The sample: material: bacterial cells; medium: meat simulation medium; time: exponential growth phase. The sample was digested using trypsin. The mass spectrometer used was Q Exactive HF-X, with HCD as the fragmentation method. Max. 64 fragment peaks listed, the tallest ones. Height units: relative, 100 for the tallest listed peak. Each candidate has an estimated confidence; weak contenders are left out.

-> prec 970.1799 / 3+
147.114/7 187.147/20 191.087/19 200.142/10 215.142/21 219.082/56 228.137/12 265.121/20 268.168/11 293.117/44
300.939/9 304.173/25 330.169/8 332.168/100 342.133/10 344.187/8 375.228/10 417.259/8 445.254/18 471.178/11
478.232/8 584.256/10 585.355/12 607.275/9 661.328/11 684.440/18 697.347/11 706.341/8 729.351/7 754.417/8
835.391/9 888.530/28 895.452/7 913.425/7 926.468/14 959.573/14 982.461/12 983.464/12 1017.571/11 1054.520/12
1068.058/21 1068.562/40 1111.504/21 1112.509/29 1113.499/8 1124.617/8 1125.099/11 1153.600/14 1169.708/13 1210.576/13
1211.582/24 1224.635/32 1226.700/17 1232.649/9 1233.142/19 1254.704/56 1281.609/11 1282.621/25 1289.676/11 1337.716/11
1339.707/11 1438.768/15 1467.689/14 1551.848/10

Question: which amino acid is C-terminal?
Lysine [K].

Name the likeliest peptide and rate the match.
M[Oxidation]ALITDLPEDEILTIAVQGDHIELDK
Confidence: 99%

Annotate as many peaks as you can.
y1 at 147.114; y3 at 375.228; y6 at 754.417; y8 at 926.468; y9 at 1054.520; y10 at 1153.600; y11 at 1224.635; y12 at 1337.716; y13 at 1438.768; y14 at 1551.848; y19^2 at 1068.058; y22^2 at 1232.649; b2 at 219.082; b3 at 332.168; b4 at 445.254; b6 at 661.328; b3-CH4SO at 268.168; a2 at 191.087; a3 at 304.173; a4 at 417.259; internal-ITD at 330.169; internal-PED at 342.133; internal-PEDE at 471.178; internal-PEDEIL at 697.347; y19^2 iso1 at 1068.562; y22^2 iso1 at 1233.142
Probably co-isolated: TLEEGQAVEFEVETSDR (2+), giving b2 at 215.142; b3 at 344.187; y4 at 478.232; y5 at 607.275; y6 at 706.341; b7 at 729.351; y7 at 835.391; y8 at 982.461; y9 at 1111.504; y10 at 1210.576; y11 at 1281.609